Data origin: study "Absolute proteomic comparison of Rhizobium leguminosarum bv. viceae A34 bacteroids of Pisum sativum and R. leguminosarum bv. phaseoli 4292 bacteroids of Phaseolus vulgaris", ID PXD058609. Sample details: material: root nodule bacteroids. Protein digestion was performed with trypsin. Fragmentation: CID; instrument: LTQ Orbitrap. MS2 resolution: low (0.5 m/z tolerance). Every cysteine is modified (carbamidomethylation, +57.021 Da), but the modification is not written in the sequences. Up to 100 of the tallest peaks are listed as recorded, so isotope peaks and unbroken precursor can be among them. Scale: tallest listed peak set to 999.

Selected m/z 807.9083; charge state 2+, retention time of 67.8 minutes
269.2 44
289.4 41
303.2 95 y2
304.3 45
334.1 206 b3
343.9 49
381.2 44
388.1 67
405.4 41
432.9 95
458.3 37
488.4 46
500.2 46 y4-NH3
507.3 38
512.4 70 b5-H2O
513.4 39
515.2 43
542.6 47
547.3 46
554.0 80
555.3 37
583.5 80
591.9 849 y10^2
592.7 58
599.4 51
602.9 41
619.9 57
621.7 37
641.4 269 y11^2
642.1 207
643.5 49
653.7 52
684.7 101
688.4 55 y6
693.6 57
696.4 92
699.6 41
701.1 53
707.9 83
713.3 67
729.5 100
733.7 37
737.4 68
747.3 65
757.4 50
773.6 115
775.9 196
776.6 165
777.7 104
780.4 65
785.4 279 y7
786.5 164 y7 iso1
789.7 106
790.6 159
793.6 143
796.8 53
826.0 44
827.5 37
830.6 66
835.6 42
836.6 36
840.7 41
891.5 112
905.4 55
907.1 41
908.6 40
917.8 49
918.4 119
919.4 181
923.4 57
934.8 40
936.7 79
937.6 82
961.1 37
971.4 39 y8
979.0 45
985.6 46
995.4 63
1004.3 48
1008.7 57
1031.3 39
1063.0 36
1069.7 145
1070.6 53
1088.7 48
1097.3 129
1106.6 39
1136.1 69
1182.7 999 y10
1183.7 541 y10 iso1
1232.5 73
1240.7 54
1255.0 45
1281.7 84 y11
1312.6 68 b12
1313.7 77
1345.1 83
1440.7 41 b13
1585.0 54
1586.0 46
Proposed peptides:
1) GYIVPNWPNGVDQR, probable, 95%
Modified residues: none | Monoisotopic mass: 1613.7950 Da | Intensity explained: 40% | Bond coverage: 7 of 13 | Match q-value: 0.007 | Protein: Lipocalin-like domain-containing protein (GGE66_006308, A0A7X0DYE6) | Residues: 86-99 | Observed mass: 1613.802 Da | Order not fixed by the main ion series: G1-I3, P5-N6, N9-D12